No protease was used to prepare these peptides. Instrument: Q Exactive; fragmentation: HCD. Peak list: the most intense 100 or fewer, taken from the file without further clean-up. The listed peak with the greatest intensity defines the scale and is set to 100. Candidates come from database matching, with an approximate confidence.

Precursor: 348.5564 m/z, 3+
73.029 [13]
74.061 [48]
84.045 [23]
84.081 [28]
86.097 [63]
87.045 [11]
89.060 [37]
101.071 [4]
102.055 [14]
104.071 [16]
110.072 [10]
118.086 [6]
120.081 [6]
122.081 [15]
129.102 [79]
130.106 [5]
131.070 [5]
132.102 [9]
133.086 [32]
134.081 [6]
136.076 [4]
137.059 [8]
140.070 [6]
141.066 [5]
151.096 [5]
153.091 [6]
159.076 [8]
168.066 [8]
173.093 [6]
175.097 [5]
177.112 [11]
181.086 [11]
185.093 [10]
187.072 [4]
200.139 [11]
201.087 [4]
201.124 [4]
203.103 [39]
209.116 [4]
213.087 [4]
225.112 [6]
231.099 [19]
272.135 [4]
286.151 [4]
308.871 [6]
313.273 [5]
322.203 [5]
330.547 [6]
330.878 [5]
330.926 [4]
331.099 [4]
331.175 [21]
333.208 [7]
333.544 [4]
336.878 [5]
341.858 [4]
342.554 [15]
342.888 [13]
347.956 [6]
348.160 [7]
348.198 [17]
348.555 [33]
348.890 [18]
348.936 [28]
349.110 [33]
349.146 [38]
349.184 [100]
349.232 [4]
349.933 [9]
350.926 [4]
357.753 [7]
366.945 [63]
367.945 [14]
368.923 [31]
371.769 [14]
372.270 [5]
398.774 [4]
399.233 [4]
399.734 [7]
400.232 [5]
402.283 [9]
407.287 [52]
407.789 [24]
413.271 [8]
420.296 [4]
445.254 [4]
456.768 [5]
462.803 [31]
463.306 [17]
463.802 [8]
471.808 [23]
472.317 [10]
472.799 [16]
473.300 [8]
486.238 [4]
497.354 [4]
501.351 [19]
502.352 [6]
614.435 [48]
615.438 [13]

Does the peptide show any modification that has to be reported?
Nope.

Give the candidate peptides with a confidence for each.
TEAKLVRKV
Confidence: near certain

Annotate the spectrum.
74.061 [a1], 84.045 [immonium E-H2O], 84.081 [immonium K-NH3], 86.097 [immonium L/I], 102.055 [immonium E], 118.086 [y1], 203.103 [a2], 213.087 [b2-H2O], 231.099 [b2], 342.554 [p-H2O³⁺], 342.888 [p-H2O³⁺ isotope], 348.555 [p³⁺], 348.890 [p³⁺ isotope], 371.769 [y6²⁺], 372.270 [y6²⁺ isotope], 398.774 [y7-NH3²⁺], 402.283 [y3], 407.287 [y7²⁺], 407.789 [y7²⁺ isotope], 462.803 [y8-H2O²⁺], 463.306 [y8-H2O²⁺ isotope], 471.808 [y8²⁺], 497.354 [KLVR internal], 501.351 [y4], 502.352 [y4 isotope], 614.435 [y5], 615.438 [y5 isotope]

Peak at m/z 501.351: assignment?
That peak, m/z 501.351, is y4: the last 4 residues (VRKV), charge 1+.

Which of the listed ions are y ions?
y1, y3, y4, y5, y6, y7 and y8.

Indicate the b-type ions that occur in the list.
b2.